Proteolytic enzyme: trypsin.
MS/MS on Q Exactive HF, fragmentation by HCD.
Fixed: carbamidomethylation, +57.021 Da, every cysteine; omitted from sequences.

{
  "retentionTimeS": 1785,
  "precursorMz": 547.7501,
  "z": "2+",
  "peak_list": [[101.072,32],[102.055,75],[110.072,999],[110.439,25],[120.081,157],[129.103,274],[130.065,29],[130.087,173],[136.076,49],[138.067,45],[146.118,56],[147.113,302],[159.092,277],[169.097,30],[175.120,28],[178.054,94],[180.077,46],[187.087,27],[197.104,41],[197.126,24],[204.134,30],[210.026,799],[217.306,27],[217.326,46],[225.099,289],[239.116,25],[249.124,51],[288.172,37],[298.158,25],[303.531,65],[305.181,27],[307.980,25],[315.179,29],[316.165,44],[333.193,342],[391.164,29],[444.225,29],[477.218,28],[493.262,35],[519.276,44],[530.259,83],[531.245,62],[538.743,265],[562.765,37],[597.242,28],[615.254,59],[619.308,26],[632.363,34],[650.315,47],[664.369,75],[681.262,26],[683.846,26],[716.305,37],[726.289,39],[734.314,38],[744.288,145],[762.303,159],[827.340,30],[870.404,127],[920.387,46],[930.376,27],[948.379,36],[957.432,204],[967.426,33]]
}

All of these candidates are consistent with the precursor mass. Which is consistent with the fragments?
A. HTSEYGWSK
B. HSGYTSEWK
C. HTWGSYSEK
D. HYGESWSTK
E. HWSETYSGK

Option B, HSGYTSEWK. Compare the matched b and y ions: 4 for A, 8 for B, 4 for C, 3 for D and 4 for E.

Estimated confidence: 99%
Ion assignments: 102.055 is immonium E, 110.072 is immonium H, 129.103 is y_1-18, 130.087 is y_1-17, 136.076 is immonium Y, 147.113 is y_1, 159.092 is immonium W, 197.104 is a_2, 225.099 is b_2, 316.165 is y_2-17, 333.193 is y_2, 444.225 is y_3-18, 538.743 is p-18^2, 615.254 is b_6-18, 650.315 is y_5, 734.314 is a_7, 762.303 is b_7, 870.404 is y_7, 920.387 is a_8, 930.376 is b_8-18, 948.379 is b_8, 957.432 is y_8